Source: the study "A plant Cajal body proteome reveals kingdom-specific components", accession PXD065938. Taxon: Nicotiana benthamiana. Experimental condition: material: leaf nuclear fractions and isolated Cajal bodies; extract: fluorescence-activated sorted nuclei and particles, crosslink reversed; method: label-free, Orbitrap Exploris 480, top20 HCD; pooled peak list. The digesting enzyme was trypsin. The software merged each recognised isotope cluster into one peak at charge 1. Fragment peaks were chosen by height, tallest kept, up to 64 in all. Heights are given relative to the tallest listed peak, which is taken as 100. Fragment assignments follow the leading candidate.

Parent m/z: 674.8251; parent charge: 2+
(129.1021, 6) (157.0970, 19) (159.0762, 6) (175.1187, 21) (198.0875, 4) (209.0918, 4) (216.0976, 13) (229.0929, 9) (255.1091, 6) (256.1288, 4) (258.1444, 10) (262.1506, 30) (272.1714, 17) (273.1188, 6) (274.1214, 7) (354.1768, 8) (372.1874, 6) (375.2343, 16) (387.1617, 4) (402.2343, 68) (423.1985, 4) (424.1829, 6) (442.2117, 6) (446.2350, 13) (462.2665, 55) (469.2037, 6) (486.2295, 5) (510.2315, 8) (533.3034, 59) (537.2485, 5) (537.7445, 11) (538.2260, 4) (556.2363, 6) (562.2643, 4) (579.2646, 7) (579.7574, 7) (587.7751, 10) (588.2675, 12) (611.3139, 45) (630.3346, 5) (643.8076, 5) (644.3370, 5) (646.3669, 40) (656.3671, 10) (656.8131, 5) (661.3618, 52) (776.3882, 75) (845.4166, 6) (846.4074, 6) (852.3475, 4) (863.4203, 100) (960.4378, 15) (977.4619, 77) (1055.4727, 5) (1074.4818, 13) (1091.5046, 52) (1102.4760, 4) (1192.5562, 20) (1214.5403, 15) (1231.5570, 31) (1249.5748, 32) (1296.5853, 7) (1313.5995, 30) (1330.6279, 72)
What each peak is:
y8+: 863.42
y9+: 977.46
y7+: 776.39
y5+: 533.30
y4+: 462.27
y10+: 1091.50
y6+: 661.36
y12+: 1249.57
y12-H2O+: 1231.56
y2+: 262.15
y1+: 175.12
y11+: 1192.56
b2+: 157.10
y3+: 375.23
y9-NH3+: 960.44
y10-NH3+: 1074.48
int TN: 216.10
y11-NH3++: 588.27
y10-NH3++: 537.74
b3+: 258.14
y11-H2O++: 587.78
int NN: 229.09
b4-H2O+: 354.18
b4+: 372.19
b6-NH3+: 556.24
y8-H2O+: 845.42
a2+: 129.10
int GTN: 273.12
b5-NH3+: 469.20
int GTN-H2O: 255.11
int GT: 159.08
b5+: 486.23
y6-NH3+: 644.34
y10-H2O++: 537.25
int GTNN: 387.16
int TN-H2O: 198.09
Leading candidate: VGTNNSDQASLSR
Confidence: 99%
Precursor error: -1.6 ppm; Neutral mass: 1347.636 Da